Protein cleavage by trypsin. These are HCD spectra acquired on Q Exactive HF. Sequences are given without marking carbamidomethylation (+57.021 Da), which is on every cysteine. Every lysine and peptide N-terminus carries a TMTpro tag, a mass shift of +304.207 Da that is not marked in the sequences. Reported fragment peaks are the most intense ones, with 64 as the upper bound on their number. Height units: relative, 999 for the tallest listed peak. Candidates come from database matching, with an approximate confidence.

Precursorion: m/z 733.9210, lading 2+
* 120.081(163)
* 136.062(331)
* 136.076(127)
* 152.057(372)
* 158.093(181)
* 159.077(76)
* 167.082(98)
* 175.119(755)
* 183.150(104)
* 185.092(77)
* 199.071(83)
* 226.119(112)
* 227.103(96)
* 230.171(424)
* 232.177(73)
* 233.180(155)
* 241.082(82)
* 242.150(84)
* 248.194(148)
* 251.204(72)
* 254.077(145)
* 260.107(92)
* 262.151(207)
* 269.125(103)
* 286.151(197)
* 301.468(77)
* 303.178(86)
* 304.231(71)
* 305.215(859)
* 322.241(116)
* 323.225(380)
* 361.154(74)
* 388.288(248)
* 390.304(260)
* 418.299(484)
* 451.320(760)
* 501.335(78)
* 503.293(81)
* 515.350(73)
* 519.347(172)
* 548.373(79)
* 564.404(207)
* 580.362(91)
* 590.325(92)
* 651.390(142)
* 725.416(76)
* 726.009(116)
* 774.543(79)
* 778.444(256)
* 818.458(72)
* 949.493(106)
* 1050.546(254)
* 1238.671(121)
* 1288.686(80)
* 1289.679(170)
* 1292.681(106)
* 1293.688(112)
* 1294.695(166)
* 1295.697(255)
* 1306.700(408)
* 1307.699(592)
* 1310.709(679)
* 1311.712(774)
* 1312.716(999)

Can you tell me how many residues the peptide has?
A total of 10 residues.

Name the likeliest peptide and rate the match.
LTMQVSSLQR (prob. 0.99)

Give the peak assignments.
{"175.119": "y1 +R", "303.178": "y2 +Q", "503.293": "y4 +SL", "590.325": "y5 +S", "418.299": "b1 +L", "519.347": "b2 +T", "778.444": "b4 +MQ", "158.093": "y1-NH3", "286.151": "y2-NH3", "501.335": "b2-H2O", "390.304": "a1", "305.215": "whole tag"}